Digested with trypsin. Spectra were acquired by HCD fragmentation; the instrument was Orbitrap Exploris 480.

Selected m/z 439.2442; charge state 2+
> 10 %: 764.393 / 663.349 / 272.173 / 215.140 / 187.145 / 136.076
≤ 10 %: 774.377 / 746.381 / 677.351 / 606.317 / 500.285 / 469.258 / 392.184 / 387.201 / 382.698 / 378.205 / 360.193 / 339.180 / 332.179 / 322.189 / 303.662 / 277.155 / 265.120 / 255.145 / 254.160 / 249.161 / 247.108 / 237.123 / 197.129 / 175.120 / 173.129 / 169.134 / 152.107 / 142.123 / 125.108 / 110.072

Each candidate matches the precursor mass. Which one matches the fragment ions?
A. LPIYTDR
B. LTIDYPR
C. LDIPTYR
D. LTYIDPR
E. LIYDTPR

D, sequence LTYIDPR. In terms of matched b and y ions, the counts are 3 for A, 8 for B, 3 for C, 10 for D and 5 for E.

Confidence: very high
Peak labels: {"immonium Y": 136.076, "y1": 175.120, "a2": 187.145, "b2-18": 197.129, "b2": 215.140, "internal TY-28": 237.123, "internal TY-18": 247.108, "internal YI-28": 249.161, "y2-18": 254.160, "y2-17": 255.145, "internal TY": 265.120, "y2": 272.173, "internal YI": 277.155, "y5^2": 332.179, "b3-18": 360.193, "b3": 378.205, "y3": 387.201, "internal YID": 392.184, "y4": 500.285, "b5": 606.317, "y5": 663.349, "y6-18": 746.381, "y6": 764.393}